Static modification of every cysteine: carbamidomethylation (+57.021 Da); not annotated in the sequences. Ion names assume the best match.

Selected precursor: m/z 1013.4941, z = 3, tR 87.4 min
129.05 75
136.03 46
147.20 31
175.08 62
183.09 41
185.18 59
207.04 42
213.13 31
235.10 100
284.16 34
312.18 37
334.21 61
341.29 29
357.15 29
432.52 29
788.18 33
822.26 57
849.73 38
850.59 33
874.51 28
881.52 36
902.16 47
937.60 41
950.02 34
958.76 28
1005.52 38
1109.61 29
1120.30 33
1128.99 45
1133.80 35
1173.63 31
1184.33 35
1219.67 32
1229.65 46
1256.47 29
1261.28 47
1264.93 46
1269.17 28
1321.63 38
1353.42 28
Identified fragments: 175.08 y1, 312.18 y2, 937.60 y7, 1173.63 y9, 881.52 y14++, 1261.28 y21++, 1353.42 y23++, 235.10 b2, 334.21 b3, 207.04 a2, 136.03 imm(Y)
Leading candidate: AYVLASLDESLDRM[+15.9949]GIDHVDIFYSHR
Confidence in the match: good
Next best: none
PTMs: oxidation on M14 | Molecular formula: C134H204N36O43S | Calculated monoisotopic mass: 3037.4604 Da | Mass error: +0.0 ppm | Matched intensity: 33% | Bonds covered: 8 of 25 | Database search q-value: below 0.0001 | Protein: Oxidoreductase, aldo/keto reductase family (MSMEI_6564, I7FNY1) | Position in protein: 128-153 | Species: Mycolicibacterium smegmatis

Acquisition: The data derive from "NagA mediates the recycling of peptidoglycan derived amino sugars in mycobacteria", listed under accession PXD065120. Sample: Mycolicibacterium smegmatis. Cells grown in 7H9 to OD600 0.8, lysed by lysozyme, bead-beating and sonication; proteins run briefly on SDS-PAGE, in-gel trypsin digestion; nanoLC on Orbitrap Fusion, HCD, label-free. Sample conditions: material: whole cells; medium: Middlebrook 7H9; time: mid-exponential phase (OD600 0.8); genotype: wild type. The digesting enzyme was trypsin. Instrument: Orbitrap Fusion. MS2 resolution: low (0.5 m/z tolerance).